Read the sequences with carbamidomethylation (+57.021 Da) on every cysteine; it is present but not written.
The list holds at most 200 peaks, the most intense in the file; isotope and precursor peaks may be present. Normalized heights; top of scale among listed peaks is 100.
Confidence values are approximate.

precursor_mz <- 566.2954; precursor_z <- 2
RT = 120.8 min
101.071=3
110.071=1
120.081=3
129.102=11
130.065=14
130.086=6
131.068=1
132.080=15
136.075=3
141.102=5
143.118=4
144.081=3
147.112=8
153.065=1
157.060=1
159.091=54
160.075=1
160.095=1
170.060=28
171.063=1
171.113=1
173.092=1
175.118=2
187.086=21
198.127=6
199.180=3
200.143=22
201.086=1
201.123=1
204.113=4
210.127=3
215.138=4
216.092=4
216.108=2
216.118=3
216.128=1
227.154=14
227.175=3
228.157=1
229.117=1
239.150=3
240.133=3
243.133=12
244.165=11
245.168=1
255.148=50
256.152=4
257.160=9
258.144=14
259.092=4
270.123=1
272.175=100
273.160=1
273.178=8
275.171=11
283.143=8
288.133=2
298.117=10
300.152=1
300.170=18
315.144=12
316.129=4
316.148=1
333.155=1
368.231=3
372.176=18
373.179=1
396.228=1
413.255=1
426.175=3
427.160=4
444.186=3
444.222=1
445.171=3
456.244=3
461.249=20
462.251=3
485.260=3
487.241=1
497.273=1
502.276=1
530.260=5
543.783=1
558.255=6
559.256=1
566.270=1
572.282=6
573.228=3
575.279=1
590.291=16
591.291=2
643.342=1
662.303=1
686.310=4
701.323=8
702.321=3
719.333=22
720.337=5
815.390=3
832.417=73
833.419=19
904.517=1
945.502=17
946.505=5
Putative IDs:
- WIIEEWQK, very strong
Formula: C55H78N12O14
Theoretical neutral mass: 1130.5760 Da
Cleavages seen: 7 of 7
Protein: PorB subunit of pyruvate:flavodoxin oxidoreductase (NAMH_0243, B9L7Q9)
Position in protein: 293-300
What each peak is:
147.11 → y_1
275.17 → y_2
461.25 → y_3
590.29 → y_4
719.33 → y_5
832.42 → y_6
945.50 → y_7
300.17 → b_2
413.26 → b_3
129.10 → y_1-H2O
130.09 → y_1-NH3
257.16 → y_2-H2O
258.14 → y_2-NH3
444.22 → y_3-NH3
572.28 → y_4-H2O
701.32 → y_5-H2O
815.39 → y_6-NH3
272.18 → a_2
199.18 → int(II-CO)
215.14 → int(IE-CO)
227.18 → int(II)
243.13 → int(IE)
259.09 → int(EE)
288.13 → int(EW-CO)
298.12 → int(EW-H2O)
315.14 → int(WQ)
316.13 → int(EW)
372.18 → int(IEE)
426.18 → int(EWQ-H2O)
427.16 → int(EEW-H2O)
444.19 → int(EWQ)
445.17 → int(EEW)
485.26 → int(IIEE)
558.26 → int(IEEW)
573.23 → int(EEWQ)
101.07 → imm Q
159.09 → imm W
160.10 → imm W+i
273.18 → a_2+i
316.15 → int(WQ)+i
373.18 → int(IEE)+i
462.25 → y_3+i
559.26 → int(IEEW)+i
591.29 → y_4+i
702.32 → y_5-H2O+i
720.34 → y_5+i
833.42 → y_6+i
946.51 → y_7+i

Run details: Species: Nautilia sp. PV-1. Conditions of this sample: strain: PV-1; material: cells; genome: NZ_CP026530. The peptides result from digestion with trypsin. Note that the instrument was Q Exactive HF.